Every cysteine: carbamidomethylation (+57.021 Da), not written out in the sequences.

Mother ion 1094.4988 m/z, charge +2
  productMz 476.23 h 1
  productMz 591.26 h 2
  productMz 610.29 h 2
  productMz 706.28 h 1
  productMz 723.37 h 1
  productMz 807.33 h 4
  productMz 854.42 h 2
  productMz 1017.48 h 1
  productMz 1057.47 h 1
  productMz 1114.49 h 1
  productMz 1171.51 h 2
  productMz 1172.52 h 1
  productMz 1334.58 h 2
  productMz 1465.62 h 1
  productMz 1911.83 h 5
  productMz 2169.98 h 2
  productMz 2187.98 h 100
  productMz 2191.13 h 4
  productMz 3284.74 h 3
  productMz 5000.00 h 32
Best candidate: YLFGEIMYGGHITDDWDR
Assignment confidence: 65%
Close rivals: YIFGEIMYGGHITDDWDR [35%]
These differ only by I and L, which have the same mass.
Precursor neutral mass: 2186.983 Da
Ion assignments, assuming the first:
y3 +WDR: 476.23
y4 +D: 591.26
y5 +D: 706.28
y6 +T: 807.33
y8 +HI: 1057.47
y9 +G: 1114.49
y10 +G: 1171.51
y11 +Y: 1334.58
y12 +M: 1465.62
y16: 1911.83
b5: 610.29
b6 +I: 723.37
b7 +M: 854.42
b8 +Y: 1017.48
prec: 2187.98

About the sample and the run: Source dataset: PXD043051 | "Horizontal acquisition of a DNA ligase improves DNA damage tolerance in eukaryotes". The biological material was derived from Adineta vaga. Conditions of this sample: material: whole animal soluble protein extract. Enzymatic digestion was performed using trypsin. The peptides were measured on timsTOF Pro.